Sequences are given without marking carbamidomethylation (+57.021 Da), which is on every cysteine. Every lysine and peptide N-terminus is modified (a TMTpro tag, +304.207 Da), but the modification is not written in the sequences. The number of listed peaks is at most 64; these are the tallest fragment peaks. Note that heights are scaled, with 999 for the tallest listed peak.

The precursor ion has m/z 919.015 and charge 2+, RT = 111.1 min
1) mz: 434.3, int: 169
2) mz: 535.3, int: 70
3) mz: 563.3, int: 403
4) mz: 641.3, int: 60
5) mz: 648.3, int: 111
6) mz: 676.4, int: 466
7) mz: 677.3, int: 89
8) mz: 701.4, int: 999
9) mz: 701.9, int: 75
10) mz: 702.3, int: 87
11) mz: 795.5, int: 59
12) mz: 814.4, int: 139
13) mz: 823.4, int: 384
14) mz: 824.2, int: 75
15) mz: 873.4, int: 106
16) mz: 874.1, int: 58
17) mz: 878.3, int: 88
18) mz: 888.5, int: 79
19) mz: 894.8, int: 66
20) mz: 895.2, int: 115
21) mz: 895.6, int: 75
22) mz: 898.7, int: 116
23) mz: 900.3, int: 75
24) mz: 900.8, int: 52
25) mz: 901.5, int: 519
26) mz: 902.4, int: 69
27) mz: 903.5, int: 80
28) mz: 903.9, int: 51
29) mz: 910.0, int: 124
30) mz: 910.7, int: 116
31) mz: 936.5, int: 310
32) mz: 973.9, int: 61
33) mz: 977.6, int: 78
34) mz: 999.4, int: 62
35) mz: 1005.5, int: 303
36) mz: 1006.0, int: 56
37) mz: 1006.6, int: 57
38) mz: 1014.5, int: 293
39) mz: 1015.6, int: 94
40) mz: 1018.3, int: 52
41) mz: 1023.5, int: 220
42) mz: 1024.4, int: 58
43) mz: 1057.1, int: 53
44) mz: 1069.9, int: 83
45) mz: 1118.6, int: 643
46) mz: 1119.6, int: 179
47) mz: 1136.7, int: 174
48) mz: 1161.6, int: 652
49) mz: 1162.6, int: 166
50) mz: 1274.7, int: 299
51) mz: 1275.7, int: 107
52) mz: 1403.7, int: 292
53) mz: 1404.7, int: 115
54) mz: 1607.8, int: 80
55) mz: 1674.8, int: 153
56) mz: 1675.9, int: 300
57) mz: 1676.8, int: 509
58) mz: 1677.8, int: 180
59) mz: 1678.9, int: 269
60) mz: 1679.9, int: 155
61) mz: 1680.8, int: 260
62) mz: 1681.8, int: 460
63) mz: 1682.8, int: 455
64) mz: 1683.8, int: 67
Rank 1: EEIFLSIPCVLGR
Certainty: 99%
Modified residues: only the fixed ones; Formula: C77[13C]7H138N18[15N]2O23S; Calculated monoisotopic mass: 1836.0140 Da; Explained intensity: 61%; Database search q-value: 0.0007; Protein match: L-lactate dehydrogenase (LDHC, F6R1L3); Precursor neutral mass: 1836.015 Da
What each peak is: 701.4 (y6), 814.4 (y7), 901.5 (y8), 1014.5 (y9), 1161.6 (y10), 1274.7 (y11), 1403.7 (y12), 434.3 (b1), 563.3 (b2), 676.4 (b3), 823.4 (b4), 936.5 (b5), 1023.5 (b6), 1136.7 (b7), 1005.5 (b6-H2O), 1118.6 (b7-H2O), 535.3 (a2), 648.3 (a3), 795.5 (a4), 910.0 (precursor-H2O²⁺), 677.3 (b3+i), 902.4 (y8+i), 1015.6 (y9+i), 1024.4 (b6+i), 1119.6 (b7-H2O+i), 1162.6 (y10+i), 1275.7 (y11+i), 1404.7 (y12+i)

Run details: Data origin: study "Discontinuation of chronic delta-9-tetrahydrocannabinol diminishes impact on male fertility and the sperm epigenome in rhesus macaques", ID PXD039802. The sample is from Macaca mulatta. Experimental condition: run type: fraction series; material: seminal fluid; mixed conditions: pre-THC, moderate THC, heavy THC and post-discontinuation samples plus pooled reference. Proteins were subjected to digestion with trypsin. Instrument of acquisition: Orbitrap Fusion. Low-resolution MS/MS; allow 0.5 m/z on fragment masses.